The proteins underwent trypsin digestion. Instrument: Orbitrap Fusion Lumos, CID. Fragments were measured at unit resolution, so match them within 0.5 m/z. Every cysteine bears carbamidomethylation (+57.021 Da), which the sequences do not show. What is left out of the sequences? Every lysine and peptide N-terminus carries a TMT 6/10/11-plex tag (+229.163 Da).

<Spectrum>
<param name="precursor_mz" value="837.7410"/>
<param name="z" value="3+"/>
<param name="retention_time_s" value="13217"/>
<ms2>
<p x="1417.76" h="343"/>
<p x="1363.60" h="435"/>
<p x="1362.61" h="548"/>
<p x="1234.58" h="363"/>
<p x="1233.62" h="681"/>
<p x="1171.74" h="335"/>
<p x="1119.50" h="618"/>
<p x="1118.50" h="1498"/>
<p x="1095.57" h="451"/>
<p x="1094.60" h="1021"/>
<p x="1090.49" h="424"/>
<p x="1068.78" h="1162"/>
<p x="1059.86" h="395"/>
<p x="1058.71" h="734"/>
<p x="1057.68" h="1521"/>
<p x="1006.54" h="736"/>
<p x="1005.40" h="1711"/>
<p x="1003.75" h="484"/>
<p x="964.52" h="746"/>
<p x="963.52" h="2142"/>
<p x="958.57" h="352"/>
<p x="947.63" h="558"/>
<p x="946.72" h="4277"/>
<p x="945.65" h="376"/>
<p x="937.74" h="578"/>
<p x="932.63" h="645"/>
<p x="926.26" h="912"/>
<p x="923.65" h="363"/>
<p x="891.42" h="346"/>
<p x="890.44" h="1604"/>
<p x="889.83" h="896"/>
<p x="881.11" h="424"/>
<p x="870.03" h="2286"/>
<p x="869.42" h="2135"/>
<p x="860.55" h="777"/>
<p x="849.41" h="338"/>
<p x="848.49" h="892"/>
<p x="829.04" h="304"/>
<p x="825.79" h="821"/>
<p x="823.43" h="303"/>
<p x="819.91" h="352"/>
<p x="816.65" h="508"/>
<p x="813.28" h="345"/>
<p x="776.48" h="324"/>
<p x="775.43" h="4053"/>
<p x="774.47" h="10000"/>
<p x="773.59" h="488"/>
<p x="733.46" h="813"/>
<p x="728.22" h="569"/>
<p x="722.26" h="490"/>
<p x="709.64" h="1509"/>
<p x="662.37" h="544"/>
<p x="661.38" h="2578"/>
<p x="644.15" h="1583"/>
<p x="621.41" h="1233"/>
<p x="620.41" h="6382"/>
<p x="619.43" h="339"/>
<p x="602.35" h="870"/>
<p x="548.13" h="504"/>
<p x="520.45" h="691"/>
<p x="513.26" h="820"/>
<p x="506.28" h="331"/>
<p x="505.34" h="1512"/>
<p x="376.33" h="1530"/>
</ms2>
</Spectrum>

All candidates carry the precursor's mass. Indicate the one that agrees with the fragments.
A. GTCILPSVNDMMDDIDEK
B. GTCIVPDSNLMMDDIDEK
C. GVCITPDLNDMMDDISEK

The answer is A.

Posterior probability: 0.99
Fragment ions: 376.33 y1 | 505.34 y2 | 506.28 y2 13C | 602.35 y3-H2O | 620.41 y3 | 621.41 y3 13C | 644.15 b10 2+ | 661.38 b4 | 662.37 b4 13C | 709.64 b11 2+ | 733.46 y4 | 774.47 b5 | 775.43 b5 13C | 823.43 b13-H2O 2+ | 848.49 y5 | 849.41 y5 13C | 869.42 y13 2+ | 881.11 b14-H2O 2+ | 889.83 b14 2+ | 926.26 y14 2+ | 946.72 b15 2+ | 958.57 b7 | 963.52 y6 | 964.52 y6 13C | 1057.68 b8 | 1058.71 b8 13C | 1068.78 b17 2+ | 1094.60 y7 | 1095.57 y7 13C | 1171.74 b9 | 1417.76 b11